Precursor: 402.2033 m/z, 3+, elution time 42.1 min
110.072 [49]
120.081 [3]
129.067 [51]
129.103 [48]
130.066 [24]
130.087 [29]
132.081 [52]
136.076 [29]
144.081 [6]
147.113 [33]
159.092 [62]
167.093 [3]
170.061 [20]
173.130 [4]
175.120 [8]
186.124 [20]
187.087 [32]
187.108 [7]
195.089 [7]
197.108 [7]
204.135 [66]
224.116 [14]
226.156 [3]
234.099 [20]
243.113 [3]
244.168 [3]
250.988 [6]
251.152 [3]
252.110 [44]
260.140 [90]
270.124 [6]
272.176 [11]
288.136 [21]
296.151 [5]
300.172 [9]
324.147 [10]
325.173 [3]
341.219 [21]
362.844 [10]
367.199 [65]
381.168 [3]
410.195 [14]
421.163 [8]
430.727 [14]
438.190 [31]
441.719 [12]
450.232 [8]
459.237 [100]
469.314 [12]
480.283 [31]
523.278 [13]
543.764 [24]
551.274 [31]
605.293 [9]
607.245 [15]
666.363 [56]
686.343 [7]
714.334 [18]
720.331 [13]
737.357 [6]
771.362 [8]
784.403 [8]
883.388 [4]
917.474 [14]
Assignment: TWGGHWLYGK (0.99)
Modifications: none
Chemical formula: C59H77N15O13
Share of listed intensity explained: 65%
Observed mass: 1203.588 Da
Residues whose order the peaks leave open: T1-W2, G4-H5
Annotated peaks:
459.237 → y(8)++
260.140 → a(2)
204.135 → y(2)
367.199 → y(3)
159.092 → imm W
666.363 → y(5)
110.072 → imm H
129.103 → y(1)-H2O
252.110 → GGH internal
147.113 → y(1)
480.283 → y(4)
438.190 → WGGH internal
130.087 → y(1)-NH3
136.076 → imm Y
543.764 → y(9)-NH3++
288.136 → b(2)
186.124 → y(2)-H2O
430.727 → y(7)++
917.474 → y(8)
272.176 → WL-CO internal
324.147 → HW internal
300.172 → WL internal
187.108 → y(2)-NH3
195.089 → GH internal
270.124 → b(5)++
296.151 → HW-CO internal
167.093 → GH-CO internal
325.173 → y(5)-NH3++
381.168 → GHW internal

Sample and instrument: Sample organism: Homo sapiens. Fragmentation was done with HCD.